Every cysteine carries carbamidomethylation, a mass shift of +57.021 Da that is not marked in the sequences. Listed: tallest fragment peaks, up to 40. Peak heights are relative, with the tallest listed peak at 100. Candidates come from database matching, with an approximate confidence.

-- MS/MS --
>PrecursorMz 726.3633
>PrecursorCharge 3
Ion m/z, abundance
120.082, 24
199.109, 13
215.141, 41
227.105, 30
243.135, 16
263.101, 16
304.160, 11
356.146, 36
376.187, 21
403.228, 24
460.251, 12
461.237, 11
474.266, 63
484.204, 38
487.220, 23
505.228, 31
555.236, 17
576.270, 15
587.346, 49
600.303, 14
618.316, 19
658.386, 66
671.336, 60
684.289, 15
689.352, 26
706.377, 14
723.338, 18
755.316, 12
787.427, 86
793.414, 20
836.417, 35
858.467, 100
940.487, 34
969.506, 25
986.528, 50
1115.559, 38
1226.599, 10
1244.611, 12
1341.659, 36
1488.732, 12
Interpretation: EIFDIAFPEEQAEALAVER
Conf.: firm
Other contenders: none found
Mods: none | Theoretical neutral mass: 2176.0688 Da | Precursor error: -0.3 ppm | Share of listed intensity explained: 84% | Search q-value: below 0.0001 | Source protein: Lon protease homolog, mitochondrial (LONP1, A0A8D1J7Z7) | Residues: 969-987 | Taxon: Sus scrofa | Order not shown by the fragments: E1-I2, F3-D4, E18-R19
Assigned peaks: y8 858.467 | y7 787.427 | y6 658.386 | y4 474.266 | y12^2+ 671.336 | y9 986.528 | y5 587.346 | a2 215.141 | int PEEQ 484.204 | y10 1115.559 | y12 1341.659 | int PEE 356.146 | b7 836.417 | b4 505.228 | b6 689.352 | y9-NH3 969.506 | y3 403.228 | Imm-F 120.082 | b4-H2O 487.220 | int IFD 376.187 | b5 618.316 | int PEEQA 555.236 | b2 243.135 | int FD 263.101 | b5-H2O 600.303 | y13 1488.732 | y11 1244.611 | y2 304.160 | y11-H2O 1226.599

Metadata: The sample is from Sus scrofa domesticus. The study compares the proteome of fresh and frozen-thawed boar spermatozoa taken from the cauda epididymis and from the ejaculate of the same boars, which differ in how well they survive freezing. Four sperm sources (fresh and frozen-thawed, epididymal and ejaculated) were quantified by SWATH with three technical replicates each. Conditions of this sample: material: spermatozoa. Protein digestion was performed with trypsin. Instrument used: TripleTOF 5600.